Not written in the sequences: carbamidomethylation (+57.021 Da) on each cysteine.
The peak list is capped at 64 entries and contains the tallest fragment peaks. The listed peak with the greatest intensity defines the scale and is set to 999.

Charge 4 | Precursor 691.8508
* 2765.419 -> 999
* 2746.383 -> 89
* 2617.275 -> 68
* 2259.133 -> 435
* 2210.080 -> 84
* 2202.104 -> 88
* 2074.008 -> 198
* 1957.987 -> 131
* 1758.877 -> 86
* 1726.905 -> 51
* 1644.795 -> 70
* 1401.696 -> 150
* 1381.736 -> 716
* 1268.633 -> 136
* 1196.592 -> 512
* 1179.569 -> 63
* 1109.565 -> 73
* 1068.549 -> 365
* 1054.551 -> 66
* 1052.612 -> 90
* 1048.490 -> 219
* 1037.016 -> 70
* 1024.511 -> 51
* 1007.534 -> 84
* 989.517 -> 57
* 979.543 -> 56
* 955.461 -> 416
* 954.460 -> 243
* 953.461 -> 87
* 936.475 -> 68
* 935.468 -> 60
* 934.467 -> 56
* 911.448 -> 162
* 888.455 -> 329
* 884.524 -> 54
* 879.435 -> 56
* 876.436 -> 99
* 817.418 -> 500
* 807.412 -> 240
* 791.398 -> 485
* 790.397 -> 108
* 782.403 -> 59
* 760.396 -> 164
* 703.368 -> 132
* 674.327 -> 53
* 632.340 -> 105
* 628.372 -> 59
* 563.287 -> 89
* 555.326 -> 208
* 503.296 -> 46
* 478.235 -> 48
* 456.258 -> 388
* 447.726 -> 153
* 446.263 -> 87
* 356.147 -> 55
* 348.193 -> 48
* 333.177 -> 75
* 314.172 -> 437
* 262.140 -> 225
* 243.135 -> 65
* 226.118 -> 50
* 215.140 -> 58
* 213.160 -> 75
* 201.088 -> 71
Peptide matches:
- RAIDVHDSLLQDHARPVYDGMIDK [0.90]
Molecular formula: C119H190N36O38S | Theoretical neutral mass: 2763.3762 Da | Precursor mass error: -0.8 ppm | Bond coverage: 11 of 23 | Protein: Metal-dependent hydrolase (SRIMR7_07565, A0ABY3YX94) | Residues: 179-202
Fragment assignments:
2259.133  b20
456.258  b4
807.412  b7
262.140  y2
555.326  b5
447.726  b8++
1401.696  y12
1957.987  y17
876.436  b8-H2O
563.287  y5
2202.104  b19
1007.534  b9
2210.080  y19
1644.795  y14
1037.016  y18++
989.517  b9-H2O
879.435  y15++

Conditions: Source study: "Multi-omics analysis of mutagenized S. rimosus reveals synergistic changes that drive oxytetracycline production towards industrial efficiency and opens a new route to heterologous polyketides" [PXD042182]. Taxonomy: Streptomyces rimosus subsp. rimosus. Sample details: material: cells. The sample was digested using trypsin. The instrument in this experiment was Q Exactive HF. Charge deconvolution was applied to those fragments whose charge was readable.